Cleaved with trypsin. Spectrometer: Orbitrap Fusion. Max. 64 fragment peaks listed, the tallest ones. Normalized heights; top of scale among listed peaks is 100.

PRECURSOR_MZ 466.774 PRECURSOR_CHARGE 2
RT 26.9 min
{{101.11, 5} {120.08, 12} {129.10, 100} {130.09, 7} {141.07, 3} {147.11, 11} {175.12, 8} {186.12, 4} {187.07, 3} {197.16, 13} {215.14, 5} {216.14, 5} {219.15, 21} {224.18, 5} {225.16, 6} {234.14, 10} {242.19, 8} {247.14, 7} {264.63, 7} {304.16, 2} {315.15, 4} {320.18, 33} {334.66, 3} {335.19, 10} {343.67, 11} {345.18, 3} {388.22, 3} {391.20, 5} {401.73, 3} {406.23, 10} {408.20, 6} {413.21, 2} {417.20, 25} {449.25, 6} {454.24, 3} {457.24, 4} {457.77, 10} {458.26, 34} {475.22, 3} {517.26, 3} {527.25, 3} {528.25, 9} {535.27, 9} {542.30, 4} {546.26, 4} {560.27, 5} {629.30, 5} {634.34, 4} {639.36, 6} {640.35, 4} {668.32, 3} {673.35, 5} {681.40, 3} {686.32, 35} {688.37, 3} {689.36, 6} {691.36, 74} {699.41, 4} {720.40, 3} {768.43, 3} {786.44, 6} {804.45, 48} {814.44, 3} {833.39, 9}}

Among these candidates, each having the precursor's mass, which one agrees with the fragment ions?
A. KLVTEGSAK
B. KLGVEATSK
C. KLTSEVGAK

Candidate B, KLGVEATSK.

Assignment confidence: high, 99%
Peak labels: 147.11: y(1), 234.14: y(2), 335.19: y(3), 406.23: y(4), 535.27: y(5), 634.34: y(6), 691.36: y(7), 804.45: y(8), 242.19: b(2), 699.41: b(7), 786.44: b(8), 129.10: y(1)-H2O, 130.09: y(1)-NH3, 216.14: y(2)-H2O, 388.22: y(4)-H2O, 517.26: y(5)-H2O, 673.35: y(7)-H2O, 224.18: b(2)-H2O, 225.16: b(2)-NH3, 681.40: b(7)-H2O, 768.43: b(8)-H2O, 101.11: a(1), 457.77: parent-H2O^2+, 458.26: parent-NH3^2+